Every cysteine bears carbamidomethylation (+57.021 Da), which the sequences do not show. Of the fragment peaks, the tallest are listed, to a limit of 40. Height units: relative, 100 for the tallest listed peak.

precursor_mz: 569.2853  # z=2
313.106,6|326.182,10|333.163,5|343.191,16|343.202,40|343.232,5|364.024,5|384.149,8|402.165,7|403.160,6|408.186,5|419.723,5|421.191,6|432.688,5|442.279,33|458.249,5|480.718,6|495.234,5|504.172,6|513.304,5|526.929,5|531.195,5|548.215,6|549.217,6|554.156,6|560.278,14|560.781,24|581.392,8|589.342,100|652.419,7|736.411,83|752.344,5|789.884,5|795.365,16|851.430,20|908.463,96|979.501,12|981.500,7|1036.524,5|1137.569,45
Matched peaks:
* 442.279 = y4
* 589.342 = y5
* 736.411 = y6
* 851.430 = y7
* 908.463 = y8
* 979.501 = y9
* 1036.524 = y10
* 402.165 = b5
* 795.365 = b8
* 326.182 = y3-NH3
* 384.149 = b5-H2O
* 560.278 = precursor-H2O++
* 560.781 = precursor-NH3++
* 1137.569 = precursor
ID: TGAGDFFVPAR (very high)
Modifications: none | Molecular formula: C52H76N14O15 | Monoisotopic mass: 1136.5615 Da | Explained intensity: 72% | Bond coverage: 8 of 10 | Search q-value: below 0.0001 | Protein: IAA acetyltransferase (CCNA_02074, A0A0H3C9G2) | Protein positions: 116-126 | Order taken from the database: P9-R11

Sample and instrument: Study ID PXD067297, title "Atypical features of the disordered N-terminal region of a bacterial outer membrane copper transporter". The sample derives from Caulobacter vibrioides NA1000. Protein cleavage by trypsin. Acquired on timsTOF Pro.